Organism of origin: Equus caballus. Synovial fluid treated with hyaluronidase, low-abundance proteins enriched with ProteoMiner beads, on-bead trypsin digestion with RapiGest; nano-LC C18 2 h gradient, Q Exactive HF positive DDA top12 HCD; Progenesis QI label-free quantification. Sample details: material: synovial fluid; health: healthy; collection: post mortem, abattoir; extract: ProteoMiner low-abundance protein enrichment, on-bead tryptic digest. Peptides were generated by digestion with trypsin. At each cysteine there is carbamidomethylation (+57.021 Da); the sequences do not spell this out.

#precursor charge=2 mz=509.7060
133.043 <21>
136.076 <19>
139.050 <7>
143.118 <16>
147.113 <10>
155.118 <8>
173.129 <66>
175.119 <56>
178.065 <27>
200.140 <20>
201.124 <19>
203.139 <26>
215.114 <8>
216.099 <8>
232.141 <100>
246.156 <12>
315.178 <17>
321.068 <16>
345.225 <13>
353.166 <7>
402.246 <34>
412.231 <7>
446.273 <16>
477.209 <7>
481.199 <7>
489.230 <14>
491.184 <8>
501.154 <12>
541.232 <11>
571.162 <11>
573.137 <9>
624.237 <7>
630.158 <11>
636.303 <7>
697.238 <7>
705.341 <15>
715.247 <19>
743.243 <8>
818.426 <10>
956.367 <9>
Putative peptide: CCLDGLTR + an aluminium ion in place of three protons (+23.958 Da) (site open) (fairly confident, 90%)
From protein: C4a anaphylatoxin (LOC100059239, A0A9L0R7H5)
Interpreted peaks: 133.043 a1 | 175.119 y1 | 321.068 b2 | 446.273 y4 | 573.137 b4 | 630.158 b5 | 715.247 a6 | 743.243 b6